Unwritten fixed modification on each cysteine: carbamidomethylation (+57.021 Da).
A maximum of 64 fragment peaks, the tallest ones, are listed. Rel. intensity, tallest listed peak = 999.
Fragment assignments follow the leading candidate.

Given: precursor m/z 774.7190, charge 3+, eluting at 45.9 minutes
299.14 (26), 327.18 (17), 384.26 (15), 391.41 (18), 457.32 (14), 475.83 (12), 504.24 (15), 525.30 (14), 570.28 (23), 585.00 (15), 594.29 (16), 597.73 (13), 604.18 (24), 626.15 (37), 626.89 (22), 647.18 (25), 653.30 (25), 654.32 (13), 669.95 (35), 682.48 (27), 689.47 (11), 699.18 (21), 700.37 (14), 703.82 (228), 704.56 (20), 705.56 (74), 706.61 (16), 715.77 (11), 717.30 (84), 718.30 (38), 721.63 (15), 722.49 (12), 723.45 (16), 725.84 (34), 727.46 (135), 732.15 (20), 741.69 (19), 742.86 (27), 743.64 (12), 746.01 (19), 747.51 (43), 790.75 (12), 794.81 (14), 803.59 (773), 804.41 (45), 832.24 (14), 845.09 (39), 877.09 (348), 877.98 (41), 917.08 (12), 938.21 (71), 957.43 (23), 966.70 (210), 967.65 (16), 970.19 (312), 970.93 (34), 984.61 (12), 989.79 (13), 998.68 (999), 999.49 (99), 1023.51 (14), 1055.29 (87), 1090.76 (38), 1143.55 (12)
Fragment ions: 998.68 [y18++] | 803.59 [y15++] | 877.09 [y16++] | 970.19 [y17++] | 703.82 [y19+++] | 966.70 [b10-H2O] | 727.46 [y20+++] | 1055.29 [y19++] | 717.30 [b7] | 705.56 [y13++] | 718.30 [b7 isotope] | 1090.76 [y20++] | 669.95 [y12++] | 647.18 [y17+++] | 967.65 [b10-H2O isotope]
ID: AAAIGWM[+15.9949]PVASGPM[+15.9949]PAPPRQER
How sure: high
Other contenders: none
PTMs: oxidation on M7 and oxidation on M14 | Error: -2.5 ppm | Intensity explained: 75% | Bonds covered: 8 of 21 | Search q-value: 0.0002 | Neutral mass: 2321.135 Da | Order taken from the database: P8-V9, S11-R22

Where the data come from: Species in the dataset: Mus musculus and Rattus norvegicus. Experimental condition: material: brain membrane fraction; treatment: affinity purification with anti-NRX1A; method: Orbitrap Elite, CID top10. The proteins were cleaved with trypsin. Ion dissociation was performed by CID. Expect fragment mass errors of up to 0.5 m/z.